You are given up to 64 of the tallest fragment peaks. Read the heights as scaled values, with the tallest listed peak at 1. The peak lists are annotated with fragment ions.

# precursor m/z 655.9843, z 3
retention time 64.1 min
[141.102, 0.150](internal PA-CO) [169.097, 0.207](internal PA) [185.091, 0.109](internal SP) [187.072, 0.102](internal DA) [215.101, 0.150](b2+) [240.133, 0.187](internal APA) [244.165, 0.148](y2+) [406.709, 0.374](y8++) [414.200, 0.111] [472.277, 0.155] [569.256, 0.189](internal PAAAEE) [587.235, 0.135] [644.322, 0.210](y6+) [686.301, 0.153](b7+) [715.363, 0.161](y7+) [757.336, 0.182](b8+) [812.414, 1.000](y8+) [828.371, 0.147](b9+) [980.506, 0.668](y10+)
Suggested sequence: VDAEEAAAAASPAPAAAEEPK (confidence 0.90)
Elemental formula: C83H132N22O33; Calculated monoisotopic mass: 1964.9327 Da; Mass error: -0.8 ppm; Explained intensity: 91%; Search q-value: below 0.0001; Protein match: Thioredoxin domain-containing protein (CHLRE_02g093750v5, A0A2K3E1G0); Protein positions: 15-35; Precursor neutral mass: 1964.931 Da; Order not shown by the fragments: V1-D2, A3-A7, A10-S11, P12-A13, A16-E19, P20-K21

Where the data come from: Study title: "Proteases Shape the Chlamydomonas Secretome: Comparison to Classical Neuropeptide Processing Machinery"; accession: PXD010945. The sample was prepared from Chlamydomonas reinhardtii. The sample: material: soluble secretome of mating gametes; extract: SDS-PAGE gel slice, tryptic digest. Peptides were produced with trypsin as the protease. The experiment used Orbitrap Fusion as its mass spectrometer.